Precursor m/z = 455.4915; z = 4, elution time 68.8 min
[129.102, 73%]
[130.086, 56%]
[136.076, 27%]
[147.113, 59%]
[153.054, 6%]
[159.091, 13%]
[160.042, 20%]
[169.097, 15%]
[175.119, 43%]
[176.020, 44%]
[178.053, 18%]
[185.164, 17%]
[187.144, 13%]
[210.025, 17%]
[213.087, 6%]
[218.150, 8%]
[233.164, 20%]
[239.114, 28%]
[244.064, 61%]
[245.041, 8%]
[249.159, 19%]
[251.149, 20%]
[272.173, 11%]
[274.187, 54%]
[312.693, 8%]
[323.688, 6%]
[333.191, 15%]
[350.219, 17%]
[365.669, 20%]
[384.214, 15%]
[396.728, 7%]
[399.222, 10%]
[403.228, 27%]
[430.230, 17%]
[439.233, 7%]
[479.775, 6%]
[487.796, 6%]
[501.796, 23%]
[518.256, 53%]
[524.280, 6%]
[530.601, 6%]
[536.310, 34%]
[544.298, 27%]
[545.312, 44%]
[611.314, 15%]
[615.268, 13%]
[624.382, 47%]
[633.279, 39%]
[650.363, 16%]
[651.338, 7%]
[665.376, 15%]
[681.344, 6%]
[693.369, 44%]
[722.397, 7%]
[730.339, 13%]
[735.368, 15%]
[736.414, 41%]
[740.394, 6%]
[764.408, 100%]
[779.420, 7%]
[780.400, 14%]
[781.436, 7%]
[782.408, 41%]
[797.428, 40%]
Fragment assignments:
ion	m/z
y1	175.119
y2	274.187
y3	403.228
y4	518.256
y5	633.279
y6	730.339
y6++	365.669
y13++	735.368
b3	350.219
b7++	396.728
b9++	501.796
b10++	545.312
y5-H2O	615.268
b10-H2O++	536.310
a2	185.164
ID: VLHTQGRPLSPDDEVR
Confidence: 99%
Modifications: none
Formula: C77H127N25O26
Calculated monoisotopic mass: 1817.9384 Da
Mass error: -0.8 ppm
Intensity explained: 28%
Bond coverage: 9 of 15
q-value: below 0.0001
From protein: Pyochelin synthase PchD (pchD, Q9HWG3)
Order not shown by the fragments: V1-H3, T4-R7, P8-L9

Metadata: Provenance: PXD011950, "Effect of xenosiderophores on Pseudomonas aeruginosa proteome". The biological material was derived from Pseudomonas aeruginosa PAO1. The sample: strain: PAO1; material: cell lysate; medium: iron-starvation medium. Peptides were generated by digestion with trypsin. Measurements were performed with Q Exactive as the instrument.